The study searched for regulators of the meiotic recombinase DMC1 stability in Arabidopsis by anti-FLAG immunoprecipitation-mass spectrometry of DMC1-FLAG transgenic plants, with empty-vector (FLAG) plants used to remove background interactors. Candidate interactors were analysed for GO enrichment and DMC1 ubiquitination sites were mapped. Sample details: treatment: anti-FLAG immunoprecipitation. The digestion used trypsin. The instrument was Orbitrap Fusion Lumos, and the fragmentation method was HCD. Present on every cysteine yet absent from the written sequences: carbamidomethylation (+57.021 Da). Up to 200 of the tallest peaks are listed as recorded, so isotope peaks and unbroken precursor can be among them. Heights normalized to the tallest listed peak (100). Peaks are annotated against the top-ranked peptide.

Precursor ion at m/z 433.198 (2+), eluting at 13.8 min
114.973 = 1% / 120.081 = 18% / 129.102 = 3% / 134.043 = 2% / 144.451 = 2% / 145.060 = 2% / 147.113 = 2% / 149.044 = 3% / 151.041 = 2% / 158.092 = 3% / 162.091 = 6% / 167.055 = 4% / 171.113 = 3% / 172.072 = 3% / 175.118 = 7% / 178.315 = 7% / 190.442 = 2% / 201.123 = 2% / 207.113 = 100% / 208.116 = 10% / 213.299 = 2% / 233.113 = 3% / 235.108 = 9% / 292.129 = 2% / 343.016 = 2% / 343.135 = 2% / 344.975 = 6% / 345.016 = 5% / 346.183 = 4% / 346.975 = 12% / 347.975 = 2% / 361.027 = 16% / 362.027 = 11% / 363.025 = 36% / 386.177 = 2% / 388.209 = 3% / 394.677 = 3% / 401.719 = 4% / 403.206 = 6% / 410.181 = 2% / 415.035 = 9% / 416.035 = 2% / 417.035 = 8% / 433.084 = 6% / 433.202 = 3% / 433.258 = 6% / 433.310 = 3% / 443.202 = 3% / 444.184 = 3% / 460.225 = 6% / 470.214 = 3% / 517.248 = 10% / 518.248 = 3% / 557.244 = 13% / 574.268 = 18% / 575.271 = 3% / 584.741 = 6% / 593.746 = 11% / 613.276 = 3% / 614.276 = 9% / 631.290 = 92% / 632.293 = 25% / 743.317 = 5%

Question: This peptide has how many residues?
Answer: It has 11 residues.

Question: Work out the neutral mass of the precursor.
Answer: With 1.00728 as the proton mass, (m/z − 1.00728) × 2 = 864.381 Da.

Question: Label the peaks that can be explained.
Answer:
ion	m/z
imm F	120.081
y1-NH3+	158.092
int(GGG)	172.072
y1+	175.118
a2+	207.113
a2+ M+1	208.116
b2+	235.108
b3+	292.129
y4+	346.183
y5-NH3+	386.177
y5+	403.206
precursor++	433.202
y6-NH3+	443.202
y6+	460.225
y7+	517.248
y7+ M+1	518.248
y8-NH3+	557.244
y8+	574.268
y8+ M+1	575.271
y9+	631.290
y9+ M+1	632.293

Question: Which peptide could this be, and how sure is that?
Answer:
#1 SFGGGGGGGGR (confidence 99%)

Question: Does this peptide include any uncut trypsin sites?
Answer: The peptide contains none.

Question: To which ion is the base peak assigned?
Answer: m/z 207.113 is labelled a2+, which refers to the first 2 residues (SF), charge 1+, minus CO.

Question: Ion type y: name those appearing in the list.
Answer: y1, y4, y5, y6, y7, y8 and y9.